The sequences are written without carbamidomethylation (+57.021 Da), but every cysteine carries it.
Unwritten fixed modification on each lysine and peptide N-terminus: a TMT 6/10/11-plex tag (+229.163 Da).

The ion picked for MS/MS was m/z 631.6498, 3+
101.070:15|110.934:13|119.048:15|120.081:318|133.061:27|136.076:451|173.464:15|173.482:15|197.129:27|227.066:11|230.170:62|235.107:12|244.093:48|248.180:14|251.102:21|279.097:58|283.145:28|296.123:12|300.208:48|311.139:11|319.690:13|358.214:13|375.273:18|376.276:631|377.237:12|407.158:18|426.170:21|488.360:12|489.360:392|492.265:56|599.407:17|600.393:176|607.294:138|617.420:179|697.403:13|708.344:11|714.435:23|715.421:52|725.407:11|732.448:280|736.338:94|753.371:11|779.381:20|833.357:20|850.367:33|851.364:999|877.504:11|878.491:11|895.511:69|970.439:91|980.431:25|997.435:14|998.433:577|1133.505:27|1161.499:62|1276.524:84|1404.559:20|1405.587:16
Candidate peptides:
* FDDEDFYDQLK (prob. 0.99)
Modifications: only the fixed ones
Formula: C81[13C]8H127N15[15N]2O28
Calculated mass: 1891.9246 Da
Bonds covered: 10 of 10
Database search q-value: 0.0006
Precursor neutral mass: 1891.928 Da
Specificity: one end was not made by the enzyme
What each peak is: 101.070 is imm. Q; 120.081 is imm. F; 136.076 is imm. Y; 230.170 is cleaved tag; 244.093 is internal DQ; 251.102 is internal YD-CO; 279.097 is internal YD; 283.145 is internal FY-CO; 311.139 is internal FY; 358.214 is y4-NH3(2+); 376.276 is y1; 377.237 is b1; 407.158 is internal YDQ; 426.170 is internal DFY; 489.360 is y2; 492.265 is b2; 599.407 is y3-H2O; 600.393 is y3-NH3; 607.294 is b3; 617.420 is y3; 708.344 is a4; 714.435 is y4-H2O; 715.421 is y4-NH3; 732.448 is y4; 736.338 is b4; 833.357 is b5-H2O; 851.364 is b5; 877.504 is y5-H2O; 878.491 is y5-NH3; 895.511 is y5; 970.439 is a6; 980.431 is b6-H2O; 998.433 is b6; 1133.505 is a7; 1161.499 is b7; 1276.524 is b8

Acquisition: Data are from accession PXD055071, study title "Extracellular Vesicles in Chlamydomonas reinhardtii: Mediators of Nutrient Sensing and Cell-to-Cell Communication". Taxonomy: Chlamydomonas reinhardtii. enzyme=trypsin. Instrument used: Orbitrap Fusion. Fragmentation used: HCD.